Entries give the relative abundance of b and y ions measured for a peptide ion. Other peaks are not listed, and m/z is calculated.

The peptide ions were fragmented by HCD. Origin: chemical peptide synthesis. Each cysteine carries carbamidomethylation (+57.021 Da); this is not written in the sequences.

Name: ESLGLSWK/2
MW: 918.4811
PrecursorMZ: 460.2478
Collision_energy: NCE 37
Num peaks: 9
147.113 51 y(1)
217.082 10 b(2)
267.158 2 y(4) 2+
333.192 54 y(2)
420.224 80 y(3)
533.308 17 y(4)
590.330 100 y(5)
703.414 14 y(6)
790.446 6 y(7)

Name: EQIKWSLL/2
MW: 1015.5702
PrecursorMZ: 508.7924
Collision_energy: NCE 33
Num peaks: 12
132.102 100 y(1)
245.186 26 y(2)
258.108 29 b(2)
332.218 2 y(3)
371.193 6 b(3)
499.287 1 b(4)
518.297 9 y(4)
646.392 41 y(5)
685.367 6 b(5)
759.476 28 y(6)
772.399 18 b(6)
885.483 7 b(7)

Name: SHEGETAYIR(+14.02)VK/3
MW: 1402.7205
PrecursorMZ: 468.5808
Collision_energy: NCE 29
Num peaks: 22
147.113 8 y(1)
225.098 50 b(2)
265.195 7 y(4) 2+
321.130 8 b(6) 2+
346.726 40 y(5) 2+
354.141 21 b(3)
382.245 10 y(6) 2+
411.162 4 b(4)
416.298 23 y(3)
432.769 10 y(7) 2+
525.801 17 y(9) 2+
529.382 67 y(4)
540.205 27 b(5)
579.781 4 b(10) 2+
590.322 31 y(10) 2+
629.315 3 b(11) 2+
641.253 26 b(6)
692.445 100 y(5)
712.290 27 b(7)
763.482 30 y(6)
864.530 4 y(7)
875.353 4 b(8)

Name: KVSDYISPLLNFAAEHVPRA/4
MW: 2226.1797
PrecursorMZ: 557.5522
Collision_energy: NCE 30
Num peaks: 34
290.172 3 y(5) 2+
315.203 2 b(3)
343.209 25 y(3)
353.692 3 b(6) 2+
354.693 1 y(6) 2+
371.193 1 y(10) 3+
390.212 3 y(7) 2+
397.208 18 b(7) 2+
425.730 7 y(8) 2+
430.230 8 b(4)
442.277 11 y(4)
445.735 3 b(8) 2+
478.933 90 y(13) 3+
499.264 14 y(9) 2+
502.277 3 b(9) 2+
507.944 21 y(14) 3+
556.286 40 y(10) 2+
579.336 11 y(5)
593.293 62 b(5)
612.828 65 y(11) 2+
661.351 2 b(18) 3+
669.370 28 y(12) 2+
689.374 2 b(12) 2+
706.377 40 b(6)
708.379 9 y(6)
717.896 100 y(13) 2+
761.412 40 y(14) 2+
779.416 11 y(7)
793.409 23 b(7)
850.453 11 y(8)
997.521 5 y(9)
1003.546 7 b(9)
1111.564 6 y(10)
1224.648 1 y(11)